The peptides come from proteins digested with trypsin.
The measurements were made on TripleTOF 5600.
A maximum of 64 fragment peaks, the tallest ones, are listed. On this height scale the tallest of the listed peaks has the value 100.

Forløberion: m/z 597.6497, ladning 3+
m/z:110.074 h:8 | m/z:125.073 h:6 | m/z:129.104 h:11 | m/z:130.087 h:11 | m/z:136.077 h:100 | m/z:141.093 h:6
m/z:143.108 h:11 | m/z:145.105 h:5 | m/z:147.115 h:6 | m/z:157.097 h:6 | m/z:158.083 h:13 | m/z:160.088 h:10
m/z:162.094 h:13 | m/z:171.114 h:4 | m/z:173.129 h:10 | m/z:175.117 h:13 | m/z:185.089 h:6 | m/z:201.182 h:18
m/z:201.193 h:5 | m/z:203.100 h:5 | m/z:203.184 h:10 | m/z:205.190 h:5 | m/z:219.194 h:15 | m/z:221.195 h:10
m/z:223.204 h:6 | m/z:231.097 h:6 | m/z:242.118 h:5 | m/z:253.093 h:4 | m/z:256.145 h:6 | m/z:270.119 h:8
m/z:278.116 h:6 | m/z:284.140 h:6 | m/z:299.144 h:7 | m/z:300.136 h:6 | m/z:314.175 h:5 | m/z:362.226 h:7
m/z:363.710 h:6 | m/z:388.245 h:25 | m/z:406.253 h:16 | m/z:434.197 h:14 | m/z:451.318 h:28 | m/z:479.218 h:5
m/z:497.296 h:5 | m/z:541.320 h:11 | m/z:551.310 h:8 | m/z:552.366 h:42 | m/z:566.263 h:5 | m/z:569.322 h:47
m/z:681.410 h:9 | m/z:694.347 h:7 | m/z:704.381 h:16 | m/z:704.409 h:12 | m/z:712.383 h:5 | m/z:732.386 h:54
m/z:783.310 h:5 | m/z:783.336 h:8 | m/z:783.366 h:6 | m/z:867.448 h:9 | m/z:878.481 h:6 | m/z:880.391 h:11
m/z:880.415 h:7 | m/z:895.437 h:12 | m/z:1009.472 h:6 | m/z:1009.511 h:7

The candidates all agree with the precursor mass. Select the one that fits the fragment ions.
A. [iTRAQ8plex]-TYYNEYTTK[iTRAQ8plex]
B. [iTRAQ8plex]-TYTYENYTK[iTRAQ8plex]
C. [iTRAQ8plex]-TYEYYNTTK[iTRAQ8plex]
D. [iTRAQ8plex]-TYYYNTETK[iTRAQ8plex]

D fits best. Matched b and y ions: 5 for A, 4 for B, 4 for C and 7 for D.

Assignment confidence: 0.99
Identified fragments: 136.077 [Imm-Y], 732.386 [b3], 569.322 [b2], 552.366 [y2], 451.318 [y1], 704.381 [a3], 406.253 [b1], 895.437 [b4], 541.320 [a2], 681.410 [y3], 551.310 [b2-H2O], 878.481 [y5-H2O], 278.116 [internal-YN], 231.097 [internal-TE]